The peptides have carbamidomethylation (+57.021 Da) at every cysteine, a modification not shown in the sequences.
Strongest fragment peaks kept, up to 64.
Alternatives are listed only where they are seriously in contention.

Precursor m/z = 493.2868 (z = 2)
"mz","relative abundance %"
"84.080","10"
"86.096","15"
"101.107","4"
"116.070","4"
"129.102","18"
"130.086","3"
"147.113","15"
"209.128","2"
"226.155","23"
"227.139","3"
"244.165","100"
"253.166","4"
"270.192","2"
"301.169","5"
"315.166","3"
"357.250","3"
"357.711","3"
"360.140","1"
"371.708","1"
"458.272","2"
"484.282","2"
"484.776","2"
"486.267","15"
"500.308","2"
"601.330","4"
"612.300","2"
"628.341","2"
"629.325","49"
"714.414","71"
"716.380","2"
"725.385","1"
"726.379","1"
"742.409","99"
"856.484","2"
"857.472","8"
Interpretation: LRSEE[Methyl]LPK [90%]
PTMs: methylation on E5 | Formula: C43H76N12O14 | Monoisotopic mass: 984.5604 Da | Precursor mass error: -1.4 ppm | Intensity explained: 94% | Protein: Biopolymer transport protein ExbD/TolR (CLI71_07615, A0A0H5B023) | Position in protein: 131-138 | Precursor neutral mass: 984.559 Da | Stretches of unproven order: L1-R2, S3-E4
Fragment matches: 84.080 is imm. K-NH3; 86.096 is imm. L/I; 101.107 is imm. K; 129.102 is y1-H2O; 130.086 is y1-NH3; 147.113 is y1; 226.155 is y2-H2O; 227.139 is y2-NH3; 244.165 is y2; 253.166 is b2-NH3; 270.192 is b2; 315.166 is b5^2; 357.250 is y3; 360.140 is internal SEE[Methyl]; 371.708 is b6^2; 458.272 is a4; 484.282 is parent-H2O^2; 484.776 is parent-NH3^2; 486.267 is b4; 500.308 is y4; 601.330 is a5; 612.300 is b5-NH3; 629.325 is b5; 714.414 is a6; 716.380 is y6; 725.385 is b6-NH3; 742.409 is b6

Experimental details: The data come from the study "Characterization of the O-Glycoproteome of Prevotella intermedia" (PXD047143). The origin of the sample is Prevotella intermedia ATCC 25611 = DSM 20706. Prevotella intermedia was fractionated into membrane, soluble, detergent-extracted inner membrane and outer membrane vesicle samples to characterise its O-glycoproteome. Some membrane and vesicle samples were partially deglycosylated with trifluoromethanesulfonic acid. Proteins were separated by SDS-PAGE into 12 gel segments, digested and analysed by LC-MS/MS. Recorded for this sample: strain: ATCC 25611. Protease: trypsin. The instrument in this experiment was Orbitrap Fusion Lumos.